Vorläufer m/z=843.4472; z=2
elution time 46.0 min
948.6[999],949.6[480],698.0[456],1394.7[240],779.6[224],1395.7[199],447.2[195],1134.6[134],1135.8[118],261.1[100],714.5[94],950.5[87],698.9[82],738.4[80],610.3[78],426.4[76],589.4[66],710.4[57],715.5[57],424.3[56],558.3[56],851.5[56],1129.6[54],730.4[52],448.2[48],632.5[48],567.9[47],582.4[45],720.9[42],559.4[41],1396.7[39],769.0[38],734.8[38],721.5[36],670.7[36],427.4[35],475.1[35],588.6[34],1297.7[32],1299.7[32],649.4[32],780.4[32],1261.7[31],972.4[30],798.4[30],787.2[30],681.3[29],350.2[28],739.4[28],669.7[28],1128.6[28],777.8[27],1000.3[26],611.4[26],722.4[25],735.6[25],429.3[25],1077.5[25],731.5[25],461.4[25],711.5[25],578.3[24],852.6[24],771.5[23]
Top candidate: KYPYWPHRPIESL
Match confidence: 99%
Modifications: none | Chemical formula: C82H116N20O19 | Calculated monoisotopic mass: 1684.8726 Da | Error: +4.3 ppm | Precursor neutral mass: 1684.880 Da
Peaks accounted for: {"461.4": "y4", "558.3": "y5", "714.5": "y6", "851.5": "y7", "426.4": "y7(2+)", "948.6": "y8", "1134.6": "y9", "567.9": "y9(2+)", "1297.7": "y10", "649.4": "y10(2+)", "1394.7": "y11", "698.0": "y11(2+)", "779.6": "y12(2+)", "738.4": "b5", "972.4": "b7", "1128.6": "b8", "721.5": "b5-17", "710.4": "a5", "715.5": "y6 M+1", "739.4": "b5 M+1", "852.6": "y7 M+1", "949.6": "y8 M+1", "1135.8": "y9 M+1", "1395.7": "y11 M+1"}

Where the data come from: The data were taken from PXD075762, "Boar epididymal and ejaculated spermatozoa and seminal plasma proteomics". Organism of origin: Sus scrofa domesticus. Sample conditions: strain: Pietrain; material: epididymal spermatozoa; health: mature fertile; fraction: gel band 14; extract: SDS extraction, SDS-PAGE in-gel tryptic digest. enzyme=trypsin. Acquired on LTQ Orbitrap Velos with CID. Fragment m/z values are accurate only to about 0.5.